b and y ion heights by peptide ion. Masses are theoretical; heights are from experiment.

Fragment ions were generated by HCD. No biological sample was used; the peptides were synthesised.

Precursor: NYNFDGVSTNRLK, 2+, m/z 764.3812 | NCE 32
874.510 100 (y8)
278.114 96 (b2)
989.537 80 (y9)
718.421 80 (y6)
1136.606 59 (y10)
1250.649 52 (y11)
392.156 43 (b3)
625.828 27 (y11 2+)
707.360 17 (y12 2+)
631.389 16 (y5)
539.225 12 (b4)
147.113 11 (y1)
817.489 11 (y7)
530.341 11 (y4)
568.807 7 (y10 2+)
260.197 6 (y2)
437.759 6 (y8 2+)
1268.565 4 (b11)

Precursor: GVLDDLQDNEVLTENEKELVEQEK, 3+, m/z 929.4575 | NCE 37
157.097 100 (b2)
533.257 84 (y4)
632.325 53 (y5)
874.452 52 (y7)
745.409 51 (y6)
1475.722 50 (y12)
1588.807 38 (y13)
1002.547 37 (y8)
1245.632 32 (y10)
404.214 32 (y3)
276.155 30 (y2)
1374.675 26 (y11)
147.113 25 (y1)
794.907 24 (y13 2+)
270.181 24 (b3)
738.365 20 (y12 2+)
500.235 19 (b5)
385.208 17 (b4)
1023.497 16 (y17 2+)
1131.589 11 (y9)
1687.875 9 (y14)
687.841 9 (y11 2+)
1311.643 6 (b12)
965.984 5 (y16 2+)

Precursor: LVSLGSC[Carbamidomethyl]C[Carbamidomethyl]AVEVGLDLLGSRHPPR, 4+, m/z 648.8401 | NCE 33
773.428 100 (y14 2+)
659.373 96 (y12 2+)
708.907 55 (y13 2+)
822.963 48 (y15 2+)
858.481 31 (y16 2+)
213.160 24 (b2)
938.497 24 (y17 2+)
516.807 22 (y9 2+)
574.320 17 (y10 2+)
1090.539 17 (y20 2+)
630.862 13 (y11 2+)
1018.512 9 (y18 2+)
948.428 9 (b9)
300.192 8 (b3)
175.119 6 (y1)
369.224 6 (y3)
1062.028 5 (y19 2+)
679.344 5 (y18 3+)
460.265 5 (y8 2+)
506.283 4 (y4)
877.391 4 (b8)
765.056 3 (y21 3+)
794.067 3 (y22 3+)
557.329 2 (b6)
439.918 2 (y12 3+)
472.941 2 (y13 3+)
403.723 2 (y7 2+)

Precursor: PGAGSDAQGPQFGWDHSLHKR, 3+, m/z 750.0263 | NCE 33
155.081 100 (b2)
283.140 86 (b4)
226.119 86 (b3)
175.119 86 (y1)
777.448 85 (y6)
782.892 71 (y13 2+)
1135.576 62 (y9)
640.389 56 (y5)
882.440 53 (y15 2+)
754.381 49 (y12 2+)
1076.009 47 (y20 2+)
485.199 44 (b6)
892.475 44 (y7)
440.273 42 (y3)
389.228 39 (y6 2+)
1047.499 38 (y19 2+)
1011.980 34 (y18 2+)
1282.644 33 (y10)
303.214 29 (y2)
684.295 27 (b8)
568.291 23 (y9 2+)
983.469 21 (y17 2+)
553.357 21 (y4)
1078.554 19 (y8)
370.172 18 (b5)
641.826 18 (y10 2+)
939.953 16 (y16 2+)
556.236 15 (b7)

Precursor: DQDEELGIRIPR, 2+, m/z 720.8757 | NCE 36
541.819 100 (y9 2+)
663.362 90 (y11 2+)
412.777 37 (y7 2+)
272.172 30 (y2)
477.298 28 (y8 2+)
244.093 25 (b2)
175.119 23 (y1)
359.120 17 (b3)
385.256 15 (y3)
599.333 11 (y10 2+)
1056.496 10 (b9)
488.162 8 (b4)
711.462 8 (y6)
356.235 7 (y6 2+)
617.205 5 (b5)
1169.580 5 (b10)
824.547 5 (y7)
1197.659 3 (y10)
541.357 3 (y4)
953.589 3 (y8)
1266.632 3 (b11)
787.310 2 (b7)
1082.632 2 (y9)
730.289 2 (b6)
900.395 1 (b8)

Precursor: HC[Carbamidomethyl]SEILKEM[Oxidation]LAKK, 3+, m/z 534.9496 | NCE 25
733.391 100 (y12 2+)
728.868 85 (b12 2+)
147.113 62 (y1)
653.376 58 (y11 2+)
627.255 43 (b5)
740.340 43 (b6)
298.097 38 (b2)
664.820 38 (b11 2+)
735.407 27 (y6)
514.171 26 (b4)
545.339 26 (y9 2+)
432.255 18 (y7 2+)
499.242 14 (b8 2+)
863.502 13 (y7)
606.364 11 (y5)
488.797 11 (y8 2+)
275.208 11 (y2)
629.302 9 (b10 2+)
368.207 8 (y6 2+)
572.760 7 (b9 2+)
346.245 6 (y3)
868.435 5 (b7)
459.329 5 (y4)
609.860 3 (y10 2+)
976.586 3 (y8)
385.129 3 (b3)
1328.634 1 (b11)
314.131 1 (b5 2+)
434.721 1 (b7 2+)
257.589 1 (b4 2+)

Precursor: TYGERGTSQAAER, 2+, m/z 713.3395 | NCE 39
175.119 100 (y1)
819.396 54 (y8)
488.252 28 (y9 2+)
1251.560 26 (b12)
265.118 21 (b2)
661.326 20 (y6)
980.443 16 (b9)
446.236 11 (y4)